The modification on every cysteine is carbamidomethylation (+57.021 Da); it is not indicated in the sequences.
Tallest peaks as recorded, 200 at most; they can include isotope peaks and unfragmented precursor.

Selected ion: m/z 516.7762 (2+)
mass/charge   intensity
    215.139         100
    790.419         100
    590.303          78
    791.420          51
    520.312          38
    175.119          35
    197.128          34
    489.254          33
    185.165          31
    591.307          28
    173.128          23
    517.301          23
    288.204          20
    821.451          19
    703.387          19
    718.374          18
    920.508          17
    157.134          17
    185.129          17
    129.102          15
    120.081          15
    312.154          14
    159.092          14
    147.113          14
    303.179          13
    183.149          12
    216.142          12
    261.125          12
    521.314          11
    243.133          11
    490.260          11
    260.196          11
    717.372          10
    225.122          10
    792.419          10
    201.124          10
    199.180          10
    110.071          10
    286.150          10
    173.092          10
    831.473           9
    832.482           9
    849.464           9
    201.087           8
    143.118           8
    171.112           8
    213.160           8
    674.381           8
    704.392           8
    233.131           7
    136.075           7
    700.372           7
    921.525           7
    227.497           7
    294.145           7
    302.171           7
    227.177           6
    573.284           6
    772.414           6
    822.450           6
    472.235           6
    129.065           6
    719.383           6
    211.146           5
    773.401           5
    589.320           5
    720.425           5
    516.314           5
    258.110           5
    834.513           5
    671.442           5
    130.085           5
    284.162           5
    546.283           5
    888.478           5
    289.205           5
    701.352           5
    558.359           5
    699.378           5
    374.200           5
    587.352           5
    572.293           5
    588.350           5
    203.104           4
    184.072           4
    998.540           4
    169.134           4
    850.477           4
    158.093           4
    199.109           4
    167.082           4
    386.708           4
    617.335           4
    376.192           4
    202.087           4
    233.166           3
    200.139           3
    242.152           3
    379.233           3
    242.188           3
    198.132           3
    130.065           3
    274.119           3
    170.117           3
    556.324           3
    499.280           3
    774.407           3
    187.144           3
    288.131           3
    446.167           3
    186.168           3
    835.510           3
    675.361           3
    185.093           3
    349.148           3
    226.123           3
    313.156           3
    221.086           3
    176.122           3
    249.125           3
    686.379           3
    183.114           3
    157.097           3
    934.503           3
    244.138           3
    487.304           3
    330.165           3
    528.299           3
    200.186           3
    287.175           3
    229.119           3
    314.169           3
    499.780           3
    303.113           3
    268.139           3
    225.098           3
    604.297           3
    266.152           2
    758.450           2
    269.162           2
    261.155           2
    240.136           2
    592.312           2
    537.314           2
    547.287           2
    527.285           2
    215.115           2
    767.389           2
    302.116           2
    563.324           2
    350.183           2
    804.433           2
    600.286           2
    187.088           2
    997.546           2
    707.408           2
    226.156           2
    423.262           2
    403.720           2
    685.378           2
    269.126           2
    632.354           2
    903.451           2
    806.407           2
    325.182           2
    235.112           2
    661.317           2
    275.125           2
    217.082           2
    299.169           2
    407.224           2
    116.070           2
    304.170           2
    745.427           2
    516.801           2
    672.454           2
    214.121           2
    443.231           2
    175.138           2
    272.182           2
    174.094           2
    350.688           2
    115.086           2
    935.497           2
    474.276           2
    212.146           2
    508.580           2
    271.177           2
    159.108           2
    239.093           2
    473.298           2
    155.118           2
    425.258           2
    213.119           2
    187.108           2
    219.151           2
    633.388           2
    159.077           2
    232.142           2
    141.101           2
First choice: EISLTWQR (near certain)
Elemental formula: C46H73N13O14
Error: -2.1 ppm
Matched intensity: 42%
Bonds covered: 6 of 7
Annotation: 158.093 y1-17 | 159.092 imm(W) | 173.128 internal IS-28 | 175.119 y1 | 176.122 y1 13C | 183.114 internal IS-18 | 201.124 internal IS | 215.139 a2 | 216.142 a2 13C | 225.122 b2-18 | 226.123 b2-18 13C | 243.133 b2 | 244.138 b2 13C | 286.150 y2-17 | 288.131 internal TW | 302.171 a3 | 303.179 y2 | 312.154 b3-18 | 313.156 b3-18 13C | 330.165 b3 | 386.708 y6-18(2+) | 489.254 y3 | 490.260 y3 13C | 572.293 y4-18 | 590.303 y4 | 591.307 y4 13C | 592.312 y4 13C2 | 685.378 y5-18 | 703.387 y5 | 704.392 y5 13C | 772.414 y6-18 | 790.419 y6 | 791.420 y6 13C | 792.419 y6 13C2
Probable second peptide in the scan: IAESIPYLK (2+), giving 147.113 y1 | 185.129 b2 | 260.196 y2 | 314.169 b3 | 423.262 y3 | 520.312 y4 | 720.425 y6 | 849.464 y7 | 920.508 y8

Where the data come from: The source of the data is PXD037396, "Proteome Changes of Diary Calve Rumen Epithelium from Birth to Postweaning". Taxon: Bos taurus. Sample conditions: strain: Holstein; material: rumen epithelium. Digestion of the proteins employed trypsin. Instrument: Q Exactive HF (fragmentation by HCD).